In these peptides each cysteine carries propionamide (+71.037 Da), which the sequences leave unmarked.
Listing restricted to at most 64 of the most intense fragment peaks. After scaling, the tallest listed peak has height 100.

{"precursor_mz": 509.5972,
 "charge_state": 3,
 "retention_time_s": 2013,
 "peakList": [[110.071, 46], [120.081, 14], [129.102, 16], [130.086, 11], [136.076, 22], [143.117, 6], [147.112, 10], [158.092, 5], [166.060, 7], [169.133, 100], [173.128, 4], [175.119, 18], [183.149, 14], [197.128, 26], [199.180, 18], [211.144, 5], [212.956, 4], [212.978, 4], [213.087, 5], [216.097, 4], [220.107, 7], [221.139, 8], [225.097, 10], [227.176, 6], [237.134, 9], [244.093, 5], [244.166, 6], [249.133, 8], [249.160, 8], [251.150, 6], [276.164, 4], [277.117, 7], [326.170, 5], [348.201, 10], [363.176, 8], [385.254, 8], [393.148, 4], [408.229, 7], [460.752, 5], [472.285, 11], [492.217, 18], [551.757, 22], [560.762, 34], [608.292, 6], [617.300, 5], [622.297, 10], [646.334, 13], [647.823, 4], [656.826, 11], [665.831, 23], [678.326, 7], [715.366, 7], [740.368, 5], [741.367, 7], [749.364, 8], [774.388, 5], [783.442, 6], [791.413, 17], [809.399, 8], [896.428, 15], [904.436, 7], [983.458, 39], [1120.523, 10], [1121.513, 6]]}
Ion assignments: 175.119 y1 | 385.254 y3 | 472.285 y4 | 646.334 y5 | 809.399 y6 | 896.428 y7 | 983.458 y8 | 1120.523 y9 | 560.762 y9²⁺ | 617.300 y10²⁺ | 665.831 y11²⁺ | 715.366 y12²⁺ | 197.128 b2 | 158.092 y1-NH3 | 551.757 y9-H2O²⁺ | 656.826 y11-H2O²⁺ | 169.133 a2 | 183.149 PL-CO internal | 211.144 PL internal | 225.097 HS internal | 251.150 LH internal | 348.201 PLH internal | 110.071 imm. H | 136.076 imm. Y
Proposed sequence: PVPLHSSYCSPLR
Confidence in the match: very high
Mods: only the fixed ones; Formula: C68H107N19O19S; Calculated mass: 1525.7711 Da; Precursor mass error: -0.9 ppm; Explained intensity: 60%; Backbone bonds with an ion: 11 of 12; Order not fixed by the main ion series: P11-L12

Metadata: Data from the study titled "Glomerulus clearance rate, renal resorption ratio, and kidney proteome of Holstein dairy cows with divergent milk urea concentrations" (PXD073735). Sample from Bos taurus. The sample: strain: German Holstein; material: kidney cortex and medulla; medium: total mixed ration, 15% crude protein. Proteolysis: trypsin. Data were collected on Q Exactive HF.